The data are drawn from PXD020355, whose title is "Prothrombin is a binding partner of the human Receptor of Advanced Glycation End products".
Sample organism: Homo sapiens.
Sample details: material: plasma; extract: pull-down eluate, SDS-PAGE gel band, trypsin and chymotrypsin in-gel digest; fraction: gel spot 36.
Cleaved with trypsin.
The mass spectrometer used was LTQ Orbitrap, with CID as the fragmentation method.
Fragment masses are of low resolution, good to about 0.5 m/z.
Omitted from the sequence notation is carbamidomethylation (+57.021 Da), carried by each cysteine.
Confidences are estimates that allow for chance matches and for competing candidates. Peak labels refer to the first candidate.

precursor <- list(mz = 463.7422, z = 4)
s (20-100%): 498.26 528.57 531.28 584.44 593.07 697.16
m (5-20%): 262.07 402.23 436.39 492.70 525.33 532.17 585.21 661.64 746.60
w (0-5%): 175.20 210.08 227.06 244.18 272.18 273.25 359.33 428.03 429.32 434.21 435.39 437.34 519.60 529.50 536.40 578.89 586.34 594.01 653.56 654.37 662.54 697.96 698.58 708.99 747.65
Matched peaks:
y7++	436.39
y8++ +L	492.70
y9++ +A	528.57
y10++ +E	593.07
y11++ +H	661.64
y12++ +A	697.16
y13++ +V	746.60
y13+++	498.26
b2 +TC	262.07
b5 +VVA	531.28
b5 iso1	532.17
Likeliest peptide: TCVVAHEALPNRVTER - 99%
Precursor error: -1.3 ppm | Intensity explained: 72% | Backbone bonds with an ion: 8 of 15 | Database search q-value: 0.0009